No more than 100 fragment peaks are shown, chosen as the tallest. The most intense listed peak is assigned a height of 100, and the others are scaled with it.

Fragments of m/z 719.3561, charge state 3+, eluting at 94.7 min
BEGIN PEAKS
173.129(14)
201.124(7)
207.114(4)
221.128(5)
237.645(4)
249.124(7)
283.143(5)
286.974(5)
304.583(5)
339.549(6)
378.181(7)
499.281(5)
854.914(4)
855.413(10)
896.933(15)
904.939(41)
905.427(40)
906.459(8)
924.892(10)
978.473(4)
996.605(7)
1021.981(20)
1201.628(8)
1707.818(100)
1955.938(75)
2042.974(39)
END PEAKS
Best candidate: LSFTGSTEIGRQLMEQC(+57.02)AK
Chance of being right: 90%
Modified residues: carbamidomethylation on C17; Elemental formula: C90H150N26O31S2; Monoisotopic mass: 2155.0402 Da; Share of listed intensity explained: 70%; Bonds covered: 5 of 18; Precursor neutral mass: 2155.046 Da; Order taken from the database: G5-Q16, C17-K19
Marked peaks: a2 173.129 | b2 201.124 | internal-FT-CO 221.128 | internal-FT 249.124 | y3 378.181 | y16 2+ 904.939 | y17 2+ 978.473 | y18 2+ 1021.981 | y15 1707.818 | y17 1955.938 | y18 2042.974

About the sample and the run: Origin (species): Salmonella enterica subsp. enterica serovar Typhimurium str. 14028S. Sample details: strain: 14028s (NCTC 12023); genotype: wild type; material: whole cell lysate; treatment: growth temperature 20 °C; medium: LB medium. Digestion enzyme: trypsin. Acquired on Q Exactive.